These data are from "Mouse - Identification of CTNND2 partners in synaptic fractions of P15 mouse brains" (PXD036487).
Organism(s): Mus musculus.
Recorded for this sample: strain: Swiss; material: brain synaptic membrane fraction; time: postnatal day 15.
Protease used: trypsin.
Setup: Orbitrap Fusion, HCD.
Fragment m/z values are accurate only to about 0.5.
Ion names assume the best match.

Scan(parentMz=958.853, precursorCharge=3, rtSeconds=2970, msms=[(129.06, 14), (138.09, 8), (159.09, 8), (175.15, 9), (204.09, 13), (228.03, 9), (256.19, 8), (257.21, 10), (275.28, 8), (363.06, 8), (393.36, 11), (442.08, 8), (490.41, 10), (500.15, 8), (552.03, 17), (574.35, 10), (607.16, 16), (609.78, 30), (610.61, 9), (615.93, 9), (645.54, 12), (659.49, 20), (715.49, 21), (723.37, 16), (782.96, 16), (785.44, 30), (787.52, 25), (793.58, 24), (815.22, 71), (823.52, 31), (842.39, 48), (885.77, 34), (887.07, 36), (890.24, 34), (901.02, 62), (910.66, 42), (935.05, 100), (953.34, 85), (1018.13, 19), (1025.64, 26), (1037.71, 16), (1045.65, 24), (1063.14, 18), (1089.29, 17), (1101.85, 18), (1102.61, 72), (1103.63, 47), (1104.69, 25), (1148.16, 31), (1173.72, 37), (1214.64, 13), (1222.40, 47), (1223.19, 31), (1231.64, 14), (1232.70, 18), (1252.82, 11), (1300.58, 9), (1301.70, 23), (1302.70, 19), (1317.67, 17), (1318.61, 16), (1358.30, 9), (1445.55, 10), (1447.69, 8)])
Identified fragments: 129.06 is y1-18, 138.09 is y2(2+), 257.21 is a2 or y2-18, 275.28 is y2, 393.36 is b6(2+), 442.08 is b7(2+), 490.41 is b8(2+), 552.03 is y10(2+), 574.35 is b10(2+), 609.78 is b11(2+), 615.93 is y11(2+), 659.49 is y6, 715.49 is y13(2+), 723.37 is b13(2+), 782.96 is y22(3+), 785.44 is b6, 787.52 is y7 or b14(2+), 887.07 is b16(2+), 1045.65 is y20(2+), 1102.61 is y10, 1103.63 is y10 iso1, 1173.72 is y22(2+), 1300.58 is b24(2+) or b12-17, 1301.70 is y12, 1302.70 is y12 iso1, 1317.67 is b12, 1318.61 is b12 iso1
Possible identities:
  QRPFQQPPPAAVQQAQPMSQITGLKK | 0.99
PTMs: none
Formula: C127H208N38O36S
Calculated monoisotopic mass: 2873.5334 Da
Share of listed intensity explained: 37%
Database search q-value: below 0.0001
From protein: 3',5'-cyclic-AMP phosphodiesterase 4A (Pde4a, O89084)
Order not fixed by the main ion series: Q1-F4, P9-A10, P17-Q20, I21-L24